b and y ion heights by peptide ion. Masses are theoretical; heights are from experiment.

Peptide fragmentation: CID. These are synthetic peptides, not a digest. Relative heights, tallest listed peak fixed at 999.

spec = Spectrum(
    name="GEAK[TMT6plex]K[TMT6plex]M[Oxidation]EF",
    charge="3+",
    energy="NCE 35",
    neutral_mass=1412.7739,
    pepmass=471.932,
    mz_array=[166.086,187.071,258.108,295.129,308.187,400.215,442.164,486.816,560.333,578.844,614.362,615.366,624.855,799.422],
    intensity_array=[102,163,82,82,102,102,387,999,877,265,877,326,347,122],
    assignment=["y1","b2","b3","y2","b4++","y4++","y3","b5++","b6++","y5++","y6++","b4","b7++","y4"]
)

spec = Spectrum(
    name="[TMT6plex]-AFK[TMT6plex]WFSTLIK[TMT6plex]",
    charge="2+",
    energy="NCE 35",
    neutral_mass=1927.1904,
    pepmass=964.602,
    mz_array=[301.207,376.276,448.276,489.360,562.339,569.844,602.444,613.360,663.884,703.492,720.426,740.968,776.968,790.524,805.534,814.502,937.592,991.613,1123.671,1138.681,1225.713,1326.761,1439.845,1480.929,1552.929,1627.998],
    intensity_array=[80,959,120,529,20,100,330,150,500,340,639,200,250,749,999,629,679,460,889,509,280,300,589,190,879,180],
    assignment=["b1","y1","b2","y2","y7++","b5++","y3","b6++","b7++","y4","b8++","y8++","b9++","y5","b3","y9++","y6","b4","y7","b5","b6","b7","b8","y8","b9","y9"]
)

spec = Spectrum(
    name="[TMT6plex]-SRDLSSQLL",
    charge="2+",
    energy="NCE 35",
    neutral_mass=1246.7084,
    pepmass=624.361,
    mz_array=[245.186,351.211,394.727,438.243,473.303,502.272,558.814,588.330,660.393,701.414,788.446,875.478,1003.537,1116.621],
    intensity_array=[40,10,30,50,30,999,949,290,60,20,20,30,170,20],
    assignment=["y2","b4++","b5++","b6++","b2","b7++","b8++","b3","y6","b4","b5","b6","b7","b8"]
)

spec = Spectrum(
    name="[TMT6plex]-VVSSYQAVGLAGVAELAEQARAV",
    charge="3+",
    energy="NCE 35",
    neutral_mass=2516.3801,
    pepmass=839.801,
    mz_array=[329.239,345.224,416.262,428.307,429.246,529.285,544.320,673.363,699.391,727.902,744.400,765.434,777.436,857.484,893.493,964.530,986.527,1057.564,1063.599,1120.620,1165.139,1200.658,1213.654,1233.704,1304.741,1460.831],
    intensity_array=[10,90,70,20,10,10,30,110,20,20,90,60,999,40,10,20,20,40,70,20,90,20,20,20,30,10],
    assignment=["b1","y3","y4","b2","y8++","y10++","y5","y6","y14++","y15++","y7","b5","y16++","y8","b6","b7","y9","y10","b8","b9","b21++","b22++","y12","b10","b11","b13"]
)

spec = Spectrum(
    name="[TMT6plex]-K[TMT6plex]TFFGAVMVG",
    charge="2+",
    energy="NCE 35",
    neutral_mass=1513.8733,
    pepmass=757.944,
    mz_array=[520.321,555.839,587.428,605.373,670.894,720.428,835.544,982.613,1110.671,1209.740,1340.780],
    intensity_array=[50,290,10,799,999,380,10,10,30,40,10],
    assignment=["b5++","b6++","b1","b7++","b8++","b9++","b3","b4","b6","b7","b8"]
)

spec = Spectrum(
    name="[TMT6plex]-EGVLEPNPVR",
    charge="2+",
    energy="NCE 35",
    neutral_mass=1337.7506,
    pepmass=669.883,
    mz_array=[359.213,371.240,416.234,515.303,582.336,628.387,711.378,757.429,824.462,854.482,923.531,968.525,980.552,1164.646],
    intensity_array=[100,40,60,180,999,180,50,879,130,10,30,180,180,110],
    assignment=["b1","y3","b2","b3","y5","b4","y6","b5","y7","b6","y8","b7","y9","b9"]
)

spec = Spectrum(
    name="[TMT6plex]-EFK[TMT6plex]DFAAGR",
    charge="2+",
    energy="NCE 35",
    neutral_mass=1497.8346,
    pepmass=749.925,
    mz_array=[303.178,359.213,374.215,489.787,497.288,506.281,521.283,563.321,570.822,598.839,634.358,636.310,662.869,863.539,978.566,993.568,1125.635,1140.636,1196.672,1267.709,1324.730],
    intensity_array=[10,50,20,190,10,20,999,60,240,100,110,50,130,50,989,30,20,70,30,30,90],
    assignment=["y3","b1","y4","b4++","y7++","b2","y5","b5++","y8++","b6++","b7++","y6","b8++","b3","b4","y7","b5","y8","b6","b7","b8"]
)

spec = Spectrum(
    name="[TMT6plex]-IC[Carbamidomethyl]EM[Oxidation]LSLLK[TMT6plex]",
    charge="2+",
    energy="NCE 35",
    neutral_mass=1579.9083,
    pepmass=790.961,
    mz_array=[343.254,376.276,489.360,503.285,602.444,632.328,689.476,779.363,802.560,892.447,949.595,979.479,1078.638,1092.563,1205.647,1238.669],
    intensity_array=[400,999,599,200,400,500,799,200,300,200,200,100,100,300,400,300],
    assignment=["b1","y1","y2","b2","y3","b3","y4","b4","y5","b5","y6","b6","y7","b7","b8","y8"]
)

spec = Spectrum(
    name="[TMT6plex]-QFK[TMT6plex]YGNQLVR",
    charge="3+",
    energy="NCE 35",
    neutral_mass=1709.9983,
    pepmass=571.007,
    mz_array=[175.119,274.187,358.229,387.271,431.781,505.297,513.313,515.330,541.824,598.845,603.861,629.373,662.874,677.396,686.394,719.416,768.951,849.458,1196.683,1324.741],
    intensity_array=[90,10,110,20,210,60,220,40,80,240,120,30,999,410,90,849,430,70,10,10],
    assignment=["y1","y2","b1","y3","b3++","b2","b4++","y4","b5++","b6++","y8++","y5","b7++","y9++","y6","b8++","b9++","y7","b6","b7"]
)

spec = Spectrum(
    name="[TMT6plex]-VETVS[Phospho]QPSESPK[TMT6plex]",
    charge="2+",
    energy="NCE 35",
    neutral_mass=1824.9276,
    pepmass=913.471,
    mz_array=[329.239,376.276,458.281,473.328,559.329,560.361,584.776,634.310,658.397,684.834,689.403,749.355,776.435,825.396,873.488,953.454,1001.547,1168.545,1266.582,1267.613,1353.614,1368.661,1450.666],
    intensity_array=[34,241,103,425,92,413,23,11,149,57,34,23,34,80,999,34,115,184,69,34,46,23,23],
    assignment=["b1","y1","b2","y2","b3","y3","y8++","y9++","b4","y10++","y4","y11++","y5","b5","y6","b6","y7","y8","b9","y9","b10","y10","b11"]
)

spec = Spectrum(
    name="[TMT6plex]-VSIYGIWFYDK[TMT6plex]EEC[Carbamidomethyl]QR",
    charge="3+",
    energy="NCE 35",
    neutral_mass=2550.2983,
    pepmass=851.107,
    mz_array=[303.178,329.239,416.271,463.208,529.355,539.779,592.251,597.293,678.824,692.418,721.293,749.440,752.359,862.524,901.940,916.013,930.451,980.535,1011.983,1045.056,1048.603,1068.525,1078.551,1112.041,1125.071,1189.101,1193.578,1195.671,1356.641,1358.735,1473.762,1503.710,1689.789,1802.873,1859.895],
    intensity_array=[21,118,150,236,172,956,226,97,107,226,118,430,193,398,107,161,290,408,419,311,193,172,247,999,97,505,118,118,107,75,387,86,54,11,11],
    assignment=["y2","b1","b2","y3","b3","y6++","y4","y7++","y8++","b4","y5","b5","y9++","b6","y11++","b11++","y12++","b12++","y13++","b13++","b7","y14++","y6","y15++","b14++","b15++","y7","b8","y8","b9","b10","y9","y10","y11","y12"]
)